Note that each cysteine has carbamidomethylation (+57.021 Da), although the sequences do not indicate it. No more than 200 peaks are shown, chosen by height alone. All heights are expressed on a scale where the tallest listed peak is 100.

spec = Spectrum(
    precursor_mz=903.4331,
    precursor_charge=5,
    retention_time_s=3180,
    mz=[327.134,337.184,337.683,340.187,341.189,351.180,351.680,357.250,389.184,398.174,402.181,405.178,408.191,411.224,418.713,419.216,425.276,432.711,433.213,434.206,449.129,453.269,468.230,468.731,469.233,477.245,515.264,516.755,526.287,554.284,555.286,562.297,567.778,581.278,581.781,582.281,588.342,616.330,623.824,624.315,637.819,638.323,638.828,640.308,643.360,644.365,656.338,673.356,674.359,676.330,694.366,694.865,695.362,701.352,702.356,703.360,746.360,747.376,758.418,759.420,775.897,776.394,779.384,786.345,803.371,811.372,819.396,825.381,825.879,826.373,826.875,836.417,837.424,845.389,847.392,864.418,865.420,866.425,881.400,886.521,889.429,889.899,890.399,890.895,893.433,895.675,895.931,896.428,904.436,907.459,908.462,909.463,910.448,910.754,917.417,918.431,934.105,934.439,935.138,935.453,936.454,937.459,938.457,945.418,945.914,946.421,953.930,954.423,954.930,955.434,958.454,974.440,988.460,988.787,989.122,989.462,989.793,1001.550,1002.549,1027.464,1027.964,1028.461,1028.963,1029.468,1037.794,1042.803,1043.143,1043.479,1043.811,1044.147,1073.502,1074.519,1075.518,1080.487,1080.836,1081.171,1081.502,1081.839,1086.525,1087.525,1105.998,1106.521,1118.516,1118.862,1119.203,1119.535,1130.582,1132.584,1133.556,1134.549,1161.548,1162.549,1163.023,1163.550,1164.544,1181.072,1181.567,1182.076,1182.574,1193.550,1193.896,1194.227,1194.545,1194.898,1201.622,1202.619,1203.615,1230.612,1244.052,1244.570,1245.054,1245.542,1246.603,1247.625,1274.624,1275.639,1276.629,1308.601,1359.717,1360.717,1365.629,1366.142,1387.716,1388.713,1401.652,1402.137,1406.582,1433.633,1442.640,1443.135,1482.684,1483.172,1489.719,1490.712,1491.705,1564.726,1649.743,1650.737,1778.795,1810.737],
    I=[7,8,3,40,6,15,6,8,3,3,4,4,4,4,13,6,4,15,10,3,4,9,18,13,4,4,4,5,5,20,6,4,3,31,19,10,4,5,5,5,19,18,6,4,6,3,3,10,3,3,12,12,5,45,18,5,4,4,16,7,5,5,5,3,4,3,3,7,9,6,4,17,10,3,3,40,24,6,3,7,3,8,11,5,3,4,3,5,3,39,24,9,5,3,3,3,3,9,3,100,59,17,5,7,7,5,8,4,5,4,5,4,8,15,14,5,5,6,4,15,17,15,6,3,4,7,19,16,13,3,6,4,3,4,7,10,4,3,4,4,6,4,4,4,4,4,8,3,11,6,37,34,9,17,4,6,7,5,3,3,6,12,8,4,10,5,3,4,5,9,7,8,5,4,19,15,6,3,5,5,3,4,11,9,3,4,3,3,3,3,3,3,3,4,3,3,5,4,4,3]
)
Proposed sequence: RHPYFYAPELLYYANKYNGVFQECCQAEDKGACLLPK
Est. probability: 99%
Close rivals: none found
Elemental formula: C205H298N52O58S3
Calculated monoisotopic mass: 4512.1130 Da
Bond coverage: 23 of 36
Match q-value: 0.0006
Protein: Albumin (ALB, P02769)
Position in protein: 168-204
Organism: Bos taurus
Neutral mass: 4512.129 Da
Residues whose order the peaks leave open: R1-Y4, A14-K16, Y17-G19, C25-Q26, G31-L34, L35-K37
Annotated peaks: 327.13 int YY, 340.19 int PEL, 341.19 int PEL M+1, 351.18 b5(2+), 351.68 b5(2+) M+1, 357.25 y3, 398.17 int YYA, 402.18 int GACL, 405.18 int FQE, 408.19 int PYF, 411.22 int APEL, 432.71 b6(2+), 433.21 b6(2+) M+1, 434.21 int YNGV, 449.13 int CCQ, 453.27 int PELL, 468.23 b7(2+), 468.73 b7(2+) M+1, 469.23 b7(2+) M+2, 477.25 int YANK, 516.76 b8(2+), 526.29 a4, 554.28 b4, 555.29 b4 M+1, 581.28 b9(2+), 581.78 b9(2+) M+1, 582.28 b9(2+) M+2, 616.33 int PELLY, 637.82 b10(2+), 638.32 b10(2+) M+1, 638.83 b10(2+) M+2, 656.34 y12-H2O(2+), 673.36 a5, 674.36 a5 M+1, 694.37 b11(2+), 694.87 b11(2+) M+1, 695.36 b11(2+) M+2, 701.35 b5, 702.36 b5 M+1, 703.36 b5 M+2, 758.42 y7, 759.42 y7 M+1, 775.90 b12(2+), 776.39 b12(2+) M+1, 825.38 y14(2+), 825.88 y14(2+) M+1, 836.42 a6, 837.42 a6 M+1, 847.39 b6-NH3, 864.42 b6, 865.42 b6 M+1, 866.43 b6 M+2, 881.40 y15-NH3(2+), 886.52 y8, 889.90 y15(2+), 890.40 y15(2+) M+1, 890.90 y15(2+) M+2, 907.46 a7, 908.46 a7 M+1, 909.46 a7 M+2, 918.43 b7-NH3, 934.11 y24(3+), 934.44 y24(3+) M+1, 935.45 b7, 936.45 b7 M+1, 937.46 b7 M+2, 938.46 b7 M+3, 945.42 y16-NH3(2+), 945.91 y16-NH3(2+) M+1, 946.42 y16-NH3(2+) M+2, 953.93 y16(2+), 988.46 y25(3+), 988.79 y25(3+) M+1, 989.12 y25(3+) M+2, 989.46 y25(3+) M+3, 1001.55 y9, 1002.55 y9 M+1, 1027.46 y17(2+), 1027.96 y17(2+) M+1, 1028.46 y17(2+) M+2, 1028.96 y17(2+) M+3, 1042.80 y26(3+), 1043.14 y26(3+) M+1, 1043.48 y26(3+) M+2, 1043.81 y26(3+) M+3, 1080.49 y27(3+), 1086.53 b17-H2O(2+), 1130.58 y10, 1133.56 a9, 1134.55 a9 M+1, 1161.55 b9, 1162.55 b9 M+1, 1163.55 b9 M+2, 1164.54 b9 M+3, 1181.07 b19(2+), 1181.57 b19(2+) M+1, 1182.08 b19(2+) M+2, 1182.57 b19(2+) M+3, 1193.55 y30(3+), 1201.62 y11, 1202.62 y11 M+1, 1203.62 y11 M+2, 1230.61 b20(2+), 1244.05 y21(2+), 1274.62 b10, 1275.64 b10 M+1, 1359.72 a11, 1360.72 a11 M+1, 1387.72 b11, 1388.71 b11 M+1, 1489.72 y13, 1490.71 y13 M+1, 1491.71 y13 M+2, 1649.74 y14, 1650.74 y14 M+1, 1778.80 y15

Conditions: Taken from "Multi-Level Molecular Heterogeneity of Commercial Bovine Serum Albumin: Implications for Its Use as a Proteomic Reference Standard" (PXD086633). Sample origin: Bos taurus. Recorded for this sample: material: commercial serum albumin preparation; commercial source: Sigma-Aldrich; extract: reduced, carbamidomethylated, trypsin digest. Proteins were cut into peptides with trypsin. Setup: Q Exactive, HCD.